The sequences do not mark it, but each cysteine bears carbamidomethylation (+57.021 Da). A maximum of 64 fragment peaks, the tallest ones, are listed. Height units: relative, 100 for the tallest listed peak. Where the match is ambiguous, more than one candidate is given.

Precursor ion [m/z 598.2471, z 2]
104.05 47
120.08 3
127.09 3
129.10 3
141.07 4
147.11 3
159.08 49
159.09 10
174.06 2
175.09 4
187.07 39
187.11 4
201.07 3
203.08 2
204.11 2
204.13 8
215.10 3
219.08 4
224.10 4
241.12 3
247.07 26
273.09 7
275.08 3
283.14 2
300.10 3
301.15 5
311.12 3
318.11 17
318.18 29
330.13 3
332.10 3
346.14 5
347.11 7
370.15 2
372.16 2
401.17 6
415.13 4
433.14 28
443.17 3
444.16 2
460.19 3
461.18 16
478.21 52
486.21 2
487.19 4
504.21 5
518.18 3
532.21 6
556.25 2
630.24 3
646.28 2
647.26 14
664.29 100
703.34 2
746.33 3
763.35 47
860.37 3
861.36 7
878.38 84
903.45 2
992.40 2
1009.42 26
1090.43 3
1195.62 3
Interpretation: DAMDVWCNGK
Chance of being right: 0.99
Calculated monoisotopic mass: 1194.4798 Da; Error: -0.1 ppm; Share of listed intensity explained: 90%; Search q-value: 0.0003; Stretches of unproven order: D1-A2
Marked peaks: Imm-M at 104.05; y1-H2O at 129.10; y1 at 147.11; a2 at 159.08; Imm-W at 159.09; int AM-CO at 175.09; b2 at 187.07; y2-NH3 at 187.11; int AM at 203.08; y2 at 204.13; int DV at 215.10; int MD-CO at 219.08; int MD at 247.07; int CN at 275.08; b3-H2O at 300.10; y3-NH3 at 301.15; b3 at 318.11; y3 at 318.18; int CNG at 332.10; int MDV at 346.14; int WC at 347.11; b4-H2O at 415.13; b4 at 433.14; y4-H2O at 460.19; y4-NH3 at 461.18; y4 at 478.21; a5 at 504.21; int WCNG at 518.18; b5 at 532.21; y5-NH3 at 647.26; y5 at 664.29; y6-NH3 at 746.33; y6 at 763.35; y7-H2O at 860.37; y7-NH3 at 861.36; y7 at 878.38; y8-NH3 at 992.40; y8 at 1009.42

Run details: Proteolytic enzyme: trypsin. MS used: Orbitrap Fusion Lumos.